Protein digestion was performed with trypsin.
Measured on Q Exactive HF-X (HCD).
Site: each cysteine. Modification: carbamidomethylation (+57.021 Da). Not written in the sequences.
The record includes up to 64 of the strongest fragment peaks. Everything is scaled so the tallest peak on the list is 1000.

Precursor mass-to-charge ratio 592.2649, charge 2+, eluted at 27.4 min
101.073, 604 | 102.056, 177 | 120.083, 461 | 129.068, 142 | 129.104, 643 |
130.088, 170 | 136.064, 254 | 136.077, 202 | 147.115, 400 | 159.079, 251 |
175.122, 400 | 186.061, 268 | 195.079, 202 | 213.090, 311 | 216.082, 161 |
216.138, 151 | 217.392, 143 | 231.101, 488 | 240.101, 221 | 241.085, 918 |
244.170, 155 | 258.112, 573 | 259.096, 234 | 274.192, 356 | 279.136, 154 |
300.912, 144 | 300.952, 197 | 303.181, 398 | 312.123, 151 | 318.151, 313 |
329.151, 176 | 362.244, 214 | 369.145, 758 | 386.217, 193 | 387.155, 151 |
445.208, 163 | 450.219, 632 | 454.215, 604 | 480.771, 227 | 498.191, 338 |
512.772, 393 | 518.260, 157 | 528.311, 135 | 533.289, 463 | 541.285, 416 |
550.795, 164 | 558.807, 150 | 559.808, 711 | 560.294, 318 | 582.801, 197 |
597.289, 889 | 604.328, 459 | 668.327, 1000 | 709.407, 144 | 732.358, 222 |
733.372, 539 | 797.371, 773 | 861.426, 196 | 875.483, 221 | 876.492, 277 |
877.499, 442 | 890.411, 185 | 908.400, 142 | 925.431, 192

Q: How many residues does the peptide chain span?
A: Residue count: 9.

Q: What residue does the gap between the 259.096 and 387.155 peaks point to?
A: Observed difference: 128.059. Matching residue: glutamine (Q). Residue mass: 128.059.

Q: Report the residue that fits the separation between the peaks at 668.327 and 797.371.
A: A difference of 129.044 is observed; it matches glutamate (E), residue mass 129.043.

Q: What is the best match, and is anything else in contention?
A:
1. EEQEAFM[Oxidation]QR - 99%

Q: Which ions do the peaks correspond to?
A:
101.073: imm Q
102.056: a1+
120.083: imm F
175.122: y1+
231.101: a2+
241.085: b2-H2O+
259.096: b2+
303.181: y2+
329.151: int. QEA
369.145: b3-H2O+
386.217: y3-CH4SO+
387.155: b3+
450.219: y3+
454.215: y7-H2O++
498.191: b4-H2O+
533.289: y4-CH4SO+
597.289: y4+
604.328: y5-CH4SO+
668.327: y5+
733.372: y6-CH4SO+
797.371: y6+
908.400: y7-NH3+
925.431: y7+

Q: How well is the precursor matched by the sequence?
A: The error is +15.0 ppm relative to the theoretical m/z of 592.2560.

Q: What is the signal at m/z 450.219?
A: m/z 450.219: y3+, the last 3 residues (MQR), charge 1+.

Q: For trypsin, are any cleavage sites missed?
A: Zero missed sites.